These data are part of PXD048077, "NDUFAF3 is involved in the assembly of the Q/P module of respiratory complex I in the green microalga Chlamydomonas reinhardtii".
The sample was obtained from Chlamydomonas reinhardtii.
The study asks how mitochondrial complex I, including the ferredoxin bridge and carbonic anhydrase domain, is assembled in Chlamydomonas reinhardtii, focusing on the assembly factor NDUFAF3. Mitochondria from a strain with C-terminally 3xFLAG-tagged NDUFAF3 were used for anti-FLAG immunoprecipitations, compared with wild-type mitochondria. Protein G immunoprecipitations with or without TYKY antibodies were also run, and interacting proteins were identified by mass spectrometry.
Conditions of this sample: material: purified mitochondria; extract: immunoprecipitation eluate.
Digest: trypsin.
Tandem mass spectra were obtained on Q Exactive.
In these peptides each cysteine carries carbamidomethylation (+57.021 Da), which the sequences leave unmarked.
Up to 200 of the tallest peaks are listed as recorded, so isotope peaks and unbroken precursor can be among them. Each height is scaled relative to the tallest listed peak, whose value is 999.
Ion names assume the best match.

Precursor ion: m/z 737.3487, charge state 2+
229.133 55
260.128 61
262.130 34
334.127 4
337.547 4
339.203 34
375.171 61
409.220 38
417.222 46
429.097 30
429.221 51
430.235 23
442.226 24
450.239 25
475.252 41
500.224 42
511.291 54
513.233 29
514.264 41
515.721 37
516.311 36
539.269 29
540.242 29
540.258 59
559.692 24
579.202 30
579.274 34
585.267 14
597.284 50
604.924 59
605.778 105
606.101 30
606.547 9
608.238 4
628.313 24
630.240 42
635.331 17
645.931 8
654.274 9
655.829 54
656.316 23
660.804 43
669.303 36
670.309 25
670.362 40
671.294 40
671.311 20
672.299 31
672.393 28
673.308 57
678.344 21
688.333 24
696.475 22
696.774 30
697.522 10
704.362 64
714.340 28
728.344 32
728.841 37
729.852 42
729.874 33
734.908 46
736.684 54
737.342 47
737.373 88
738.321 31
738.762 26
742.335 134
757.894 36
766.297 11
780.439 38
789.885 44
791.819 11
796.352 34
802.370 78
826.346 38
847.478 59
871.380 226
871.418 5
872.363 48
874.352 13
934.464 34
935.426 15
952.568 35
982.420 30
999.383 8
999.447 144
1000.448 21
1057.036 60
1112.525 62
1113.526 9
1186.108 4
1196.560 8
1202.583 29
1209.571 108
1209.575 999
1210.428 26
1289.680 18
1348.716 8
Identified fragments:
409.220  y3
540.258  y4
671.294  y5
742.335  y6
871.380  y7
999.447  y8
500.224  y8++
1112.525  y9
1209.575  y10
475.252  b4
229.133  y2-NH3
654.274  y5-NH3
982.420  y8-NH3
714.340  b6-H2O
728.344  p-H2O++
728.841  p-NH3++
737.342  p++
334.127  int(AMM)
339.203  int(PLQ)
442.226  int(LQEA)
672.299  y5 iso1
1000.448  y8 iso1
1113.526  y9 iso1
Proposed sequence: YTPLQEAMMYAR
Match confidence: near certain
PTMs: none
Mass error: +2.5 ppm
Protein: Flagellar associated protein (CHLRE_14g614850v5, A0A2K3CXH6)
Location: 1640-1651
Precursor neutral mass: 1472.683 Da
Residues whose order the peaks leave open: Y1-T2, Y10-R12